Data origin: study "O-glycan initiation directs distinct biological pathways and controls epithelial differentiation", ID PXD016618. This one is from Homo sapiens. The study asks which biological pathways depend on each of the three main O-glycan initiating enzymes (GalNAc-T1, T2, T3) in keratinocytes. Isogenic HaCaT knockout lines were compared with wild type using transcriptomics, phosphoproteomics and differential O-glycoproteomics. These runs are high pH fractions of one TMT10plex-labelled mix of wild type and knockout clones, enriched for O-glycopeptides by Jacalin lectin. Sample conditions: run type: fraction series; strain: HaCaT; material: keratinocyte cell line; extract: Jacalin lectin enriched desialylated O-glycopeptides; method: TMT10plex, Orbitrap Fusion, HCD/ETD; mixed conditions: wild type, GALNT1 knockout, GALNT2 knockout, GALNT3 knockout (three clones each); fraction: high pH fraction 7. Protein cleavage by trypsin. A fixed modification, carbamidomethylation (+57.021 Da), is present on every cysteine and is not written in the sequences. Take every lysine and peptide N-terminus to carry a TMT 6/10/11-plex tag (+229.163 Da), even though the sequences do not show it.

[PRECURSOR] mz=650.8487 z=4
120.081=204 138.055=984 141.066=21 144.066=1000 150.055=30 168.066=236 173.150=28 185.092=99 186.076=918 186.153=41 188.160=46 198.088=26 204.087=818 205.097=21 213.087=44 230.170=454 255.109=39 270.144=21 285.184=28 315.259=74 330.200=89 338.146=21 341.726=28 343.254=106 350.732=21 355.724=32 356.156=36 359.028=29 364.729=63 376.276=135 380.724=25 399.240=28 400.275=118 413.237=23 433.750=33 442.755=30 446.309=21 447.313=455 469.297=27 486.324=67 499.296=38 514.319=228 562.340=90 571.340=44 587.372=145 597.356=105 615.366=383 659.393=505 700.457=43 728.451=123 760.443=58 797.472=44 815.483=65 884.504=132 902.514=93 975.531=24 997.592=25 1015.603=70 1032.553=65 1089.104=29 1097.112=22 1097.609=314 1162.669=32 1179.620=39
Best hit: LGNTISSLFGGGTTPDAK, carrying O-linked sugar of composition HexNAc2 (+406.159 Da) at an undetermined site, good
Measured neutral mass: 2599.366 Da
Matched peaks:
376.28: y1+ +K
447.31: y2+ +A
562.34: y3+ +D
659.39: y4+ +P
330.20: y4++
760.44: y5+ +T
380.72: y5++
975.53: y8+ +GGT
1032.55: y9+ +G
1179.62: y10+ +F
343.25: b1+ +L
400.28: b2+ +G
514.32: b3+ +N
615.37: b4+ +T
728.45: b5+ +I
815.48: b6+ +S
902.51: b7+ +S
1015.60: b8+ +L
1162.67: b9+ +F
597.36: b4-H2O+
797.47: b6-H2O+
884.50: b7-H2O+
997.59: b8-H2O+
315.26: a1+
486.32: a3+
587.37: a4+
700.46: a5+
138.06: HexNAc fragment oxonium
144.07: HexNAc fragment oxonium
168.07: HexNAc-2H2O oxonium
186.08: HexNAc-H2O oxonium
204.09: HexNAc oxonium
1097.61: Y0++
185.09: internal PD-CO
205.10: internal FG
213.09: internal PD
120.08: imm F
230.17: whole tag